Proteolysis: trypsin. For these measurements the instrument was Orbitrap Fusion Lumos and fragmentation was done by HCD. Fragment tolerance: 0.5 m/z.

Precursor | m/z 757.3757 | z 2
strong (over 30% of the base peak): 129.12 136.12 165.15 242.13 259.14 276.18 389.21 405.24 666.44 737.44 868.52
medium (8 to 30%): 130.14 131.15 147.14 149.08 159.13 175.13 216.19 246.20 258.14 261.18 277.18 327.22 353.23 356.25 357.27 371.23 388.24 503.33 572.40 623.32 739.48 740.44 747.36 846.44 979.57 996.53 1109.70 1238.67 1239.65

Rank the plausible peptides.
  FQEIQMAYEQVK | 0.99

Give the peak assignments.
y1 = 147.14, y2 = 246.20, y4 = 503.33, y5 = 666.44, y6 = 737.44, y7 = 868.52, y8 = 996.53, y9 = 1109.70, y10 = 1238.67, b2 = 276.18, b3 = 405.24, y1-H2O = 129.12, y3-H2O = 356.25, y3-NH3 = 357.27, y8-NH3 = 979.57, b2-H2O = 258.14, b2-NH3 = 259.14, b3-NH3 = 388.24, Imm-Y = 136.12, y10 iso1 = 1239.65

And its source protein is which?
Chaperone protein DNAJ, putative (Tb10.61.3100, Q388L6), residues 88 to 99.

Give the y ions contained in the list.
y1, y2, y4, y5, y6, y7, y8, y9 and y10.

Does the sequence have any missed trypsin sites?
The peptide contains none.